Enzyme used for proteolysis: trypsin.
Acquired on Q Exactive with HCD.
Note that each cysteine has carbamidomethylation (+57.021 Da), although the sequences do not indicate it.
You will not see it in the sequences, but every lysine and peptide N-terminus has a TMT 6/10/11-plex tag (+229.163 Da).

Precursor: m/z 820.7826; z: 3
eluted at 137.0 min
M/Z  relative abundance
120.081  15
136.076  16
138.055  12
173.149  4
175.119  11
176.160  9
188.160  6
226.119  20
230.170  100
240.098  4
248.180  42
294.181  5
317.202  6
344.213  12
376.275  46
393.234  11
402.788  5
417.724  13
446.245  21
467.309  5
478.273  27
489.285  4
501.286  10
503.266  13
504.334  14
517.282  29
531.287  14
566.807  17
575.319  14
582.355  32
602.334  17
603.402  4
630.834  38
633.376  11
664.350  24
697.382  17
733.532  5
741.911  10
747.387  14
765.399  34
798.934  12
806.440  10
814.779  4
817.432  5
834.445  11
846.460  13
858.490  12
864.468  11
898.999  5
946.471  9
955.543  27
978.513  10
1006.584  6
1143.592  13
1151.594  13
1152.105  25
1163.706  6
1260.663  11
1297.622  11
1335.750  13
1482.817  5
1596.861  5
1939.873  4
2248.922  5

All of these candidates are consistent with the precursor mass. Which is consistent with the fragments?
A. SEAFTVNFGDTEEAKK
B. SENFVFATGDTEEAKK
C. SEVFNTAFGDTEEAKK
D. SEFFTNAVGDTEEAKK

Answer: A, SEAFTVNFGDTEEAKK. Per candidate, the matched b and y ions number 20 for A, 11 for B, 14 for C and 10 for D.

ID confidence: 99%
Identified fragments: {"230.170": "whole tag", "376.275": "y1", "765.399": "b5", "582.355": "y6++", "517.282": "b3", "664.350": "b4", "446.245": "b2", "120.081": "immonium F", "747.387": "b5-H2O", "846.460": "b6-H2O", "1335.750": "y8", "798.934": "y10++", "1297.622": "b10", "864.468": "b6", "978.513": "b7", "741.911": "y9++", "317.202": "b1", "1163.706": "y6", "1596.861": "y10", "1482.817": "y9", "402.788": "y3++", "467.309": "y4++", "733.532": "y2", "898.999": "y12++", "489.285": "a3", "814.779": "prec-H2O+++"}